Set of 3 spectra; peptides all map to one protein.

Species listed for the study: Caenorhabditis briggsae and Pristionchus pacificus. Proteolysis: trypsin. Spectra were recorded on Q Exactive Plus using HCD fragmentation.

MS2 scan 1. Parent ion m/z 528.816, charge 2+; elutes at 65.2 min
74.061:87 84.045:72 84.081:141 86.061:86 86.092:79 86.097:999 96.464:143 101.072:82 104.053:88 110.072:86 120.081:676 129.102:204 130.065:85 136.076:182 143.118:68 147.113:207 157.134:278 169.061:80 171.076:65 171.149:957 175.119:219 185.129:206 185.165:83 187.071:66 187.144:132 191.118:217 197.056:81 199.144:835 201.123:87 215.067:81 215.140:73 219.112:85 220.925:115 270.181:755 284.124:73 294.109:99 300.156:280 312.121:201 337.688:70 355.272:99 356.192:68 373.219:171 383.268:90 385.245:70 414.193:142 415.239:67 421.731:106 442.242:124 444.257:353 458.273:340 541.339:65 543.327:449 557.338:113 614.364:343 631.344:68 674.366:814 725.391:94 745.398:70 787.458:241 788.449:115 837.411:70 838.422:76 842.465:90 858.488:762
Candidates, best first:
1. VVAIMVAPTR: very strong, 99%
Interpreted peaks: [(175.12, "y1"), (373.22, "y3"), (444.26, "y4"), (543.33, "y5"), (674.37, "y6"), (337.69, "y6(2+)"), (787.46, "y7"), (858.49, "y8"), (199.14, "b2"), (270.18, "b3"), (383.27, "b4"), (356.19, "y3-17"), (171.15, "a2"), (355.27, "a4"), (157.13, "int. AI-28"), (185.13, "int. AI"), (415.24, "int. VAIM"), (74.06, "Imm-T"), (86.10, "Imm-L/I"), (104.05, "Imm-M")]

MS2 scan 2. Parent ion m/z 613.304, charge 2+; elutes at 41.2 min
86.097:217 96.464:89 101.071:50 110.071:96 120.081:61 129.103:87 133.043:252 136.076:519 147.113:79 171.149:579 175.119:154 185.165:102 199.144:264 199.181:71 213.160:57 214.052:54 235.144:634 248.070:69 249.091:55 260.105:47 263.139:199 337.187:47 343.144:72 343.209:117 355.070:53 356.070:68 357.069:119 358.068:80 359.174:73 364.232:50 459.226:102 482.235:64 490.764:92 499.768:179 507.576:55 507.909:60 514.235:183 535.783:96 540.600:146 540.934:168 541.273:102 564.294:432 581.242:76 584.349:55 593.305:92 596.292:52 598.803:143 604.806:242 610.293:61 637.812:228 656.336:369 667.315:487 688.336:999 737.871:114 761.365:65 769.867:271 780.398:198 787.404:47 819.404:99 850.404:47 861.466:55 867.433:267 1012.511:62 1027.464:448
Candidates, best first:
1. VVC(cam)SIGQSGYR: very strong, 99%
Interpreted peaks: [(175.12, "y1"), (482.24, "y4"), (610.29, "y5"), (667.32, "y6"), (780.40, "y7"), (867.43, "y8"), (1027.46, "y9"), (514.24, "y9(2+)"), (199.14, "b2"), (359.17, "b3"), (850.40, "y8-17"), (171.15, "a2"), (86.10, "Imm-L/I"), (101.07, "Imm-Q"), (133.04, "Imm-C(cam)"), (136.08, "Imm-Y")]

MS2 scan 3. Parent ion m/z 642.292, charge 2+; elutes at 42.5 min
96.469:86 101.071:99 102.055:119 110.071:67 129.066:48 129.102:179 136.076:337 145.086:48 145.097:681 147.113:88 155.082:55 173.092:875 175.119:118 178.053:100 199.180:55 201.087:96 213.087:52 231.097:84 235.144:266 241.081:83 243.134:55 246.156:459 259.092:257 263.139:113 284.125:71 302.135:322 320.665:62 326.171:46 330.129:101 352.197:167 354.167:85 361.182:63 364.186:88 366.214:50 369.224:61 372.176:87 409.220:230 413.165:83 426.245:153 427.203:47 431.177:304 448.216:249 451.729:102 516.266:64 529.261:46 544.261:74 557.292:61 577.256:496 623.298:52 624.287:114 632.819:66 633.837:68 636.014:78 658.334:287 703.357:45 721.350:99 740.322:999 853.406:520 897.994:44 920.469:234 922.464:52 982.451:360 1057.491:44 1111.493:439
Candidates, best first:
1. TAEELYESDAR: very strong, 99%
Interpreted peaks: [(175.12, "y1"), (246.16, "y2"), (361.18, "y3"), (448.22, "y4"), (577.26, "y5"), (740.32, "y6"), (853.41, "y7"), (427.20, "y7(2+)"), (982.45, "y8"), (1111.49, "y9"), (173.09, "b2"), (302.14, "b3"), (431.18, "b4"), (544.26, "b5"), (155.08, "b2-18"), (284.13, "b3-18"), (413.17, "b4-18"), (145.10, "a2"), (516.27, "a5"), (201.09, "int. AE"), (231.10, "int. EE-28"), (241.08, "int. EE-18"), (243.13, "int. EL"), (259.09, "int. EE"), (330.13, "int. AEE"), (354.17, "int. EEL-18"), (372.18, "int. EEL"), (102.06, "Imm-E"), (136.08, "Imm-Y")]

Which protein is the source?
RNA helicase (WBGene00118363, A0A2A6CAL9, Pristionchus pacificus).

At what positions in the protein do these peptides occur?
TAEELYESDAR (500-510), VVAIMVAPTR (612-621), VVCSIGQSGYR (644-654).

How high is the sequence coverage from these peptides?
32 out of 1105 residues (3%).